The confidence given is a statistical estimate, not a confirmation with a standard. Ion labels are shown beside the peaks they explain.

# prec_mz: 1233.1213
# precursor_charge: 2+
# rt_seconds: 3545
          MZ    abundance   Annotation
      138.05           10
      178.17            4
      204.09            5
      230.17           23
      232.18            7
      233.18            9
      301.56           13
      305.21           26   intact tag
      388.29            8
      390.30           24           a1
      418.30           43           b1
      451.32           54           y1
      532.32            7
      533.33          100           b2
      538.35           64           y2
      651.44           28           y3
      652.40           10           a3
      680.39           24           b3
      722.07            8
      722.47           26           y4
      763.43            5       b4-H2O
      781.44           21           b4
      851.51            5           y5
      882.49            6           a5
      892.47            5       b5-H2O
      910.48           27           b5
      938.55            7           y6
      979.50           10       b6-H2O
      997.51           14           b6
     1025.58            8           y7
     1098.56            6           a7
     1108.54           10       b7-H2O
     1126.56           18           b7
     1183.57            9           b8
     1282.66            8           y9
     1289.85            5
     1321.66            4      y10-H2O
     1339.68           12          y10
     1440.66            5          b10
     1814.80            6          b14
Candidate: (+304.21)-LDFTESEGPC(+57.02)SSEALSK(+304.21), very high, 99%
Modified residues: a TMTpro tag on the N-terminus, carbamidomethylation on C10 and a TMTpro tag on K17; Matched intensity: 86%; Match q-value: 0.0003; Precursor neutral mass: 2464.228 Da

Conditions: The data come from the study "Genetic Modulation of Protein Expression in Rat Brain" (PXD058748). The specimen is from Rattus norvegicus. Experimental condition: material: whole brain. Proteolysis: trypsin. Spectra were acquired by HCD fragmentation; the instrument was Orbitrap Fusion.